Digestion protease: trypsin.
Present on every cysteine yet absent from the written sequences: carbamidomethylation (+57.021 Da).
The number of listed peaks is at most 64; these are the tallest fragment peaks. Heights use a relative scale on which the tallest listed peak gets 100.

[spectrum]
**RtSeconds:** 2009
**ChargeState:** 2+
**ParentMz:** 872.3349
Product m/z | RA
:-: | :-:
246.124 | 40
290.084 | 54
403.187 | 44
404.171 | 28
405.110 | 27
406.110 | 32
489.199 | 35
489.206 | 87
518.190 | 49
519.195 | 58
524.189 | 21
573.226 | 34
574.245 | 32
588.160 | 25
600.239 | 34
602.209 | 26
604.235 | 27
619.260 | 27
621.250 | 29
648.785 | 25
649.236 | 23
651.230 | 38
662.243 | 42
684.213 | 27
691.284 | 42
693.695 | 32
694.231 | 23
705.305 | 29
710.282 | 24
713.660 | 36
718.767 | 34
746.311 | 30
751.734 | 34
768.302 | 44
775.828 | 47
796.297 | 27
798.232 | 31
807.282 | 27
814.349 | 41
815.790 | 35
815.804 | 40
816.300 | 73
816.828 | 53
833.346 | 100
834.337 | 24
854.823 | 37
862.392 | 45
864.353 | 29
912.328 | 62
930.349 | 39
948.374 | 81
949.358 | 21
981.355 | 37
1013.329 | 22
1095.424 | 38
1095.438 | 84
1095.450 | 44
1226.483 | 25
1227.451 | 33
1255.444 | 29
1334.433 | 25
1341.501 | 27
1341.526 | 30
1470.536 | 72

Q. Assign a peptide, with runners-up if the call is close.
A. ICEDMFDSQEY(+79.97)VK
Probability: 99%

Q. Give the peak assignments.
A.
246.124 a(2)
489.206 y(3)
518.190 b(4)
600.239 y(4)-H2O
649.236 b(5)
662.243 y(10)-H2O^2
746.311 y(5)
768.302 a(6)
796.297 b(6)
807.282 y(12)-NH3^2
815.790 y(12)^2
833.346 y(6)
930.349 y(7)-H2O
948.374 y(7)
1095.438 y(8)
1226.483 y(9)
1255.444 b(10)
1341.501 y(10)
1470.536 y(11)

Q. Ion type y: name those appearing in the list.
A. y3, y5, y6, y7, y8, y9, y10, y11 and y12.

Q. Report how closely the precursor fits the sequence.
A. The theoretical m/z is 872.3357, which gives an error of -0.9 ppm.

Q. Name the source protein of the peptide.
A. E3 SUMO-protein ligase ZNF451 (ZNF451, Q9Y4E5), residues 610 to 622.

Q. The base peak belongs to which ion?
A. The m/z 833.346 peak is y(6), meaning the last 6 residues (SQEYVK), charge 1+.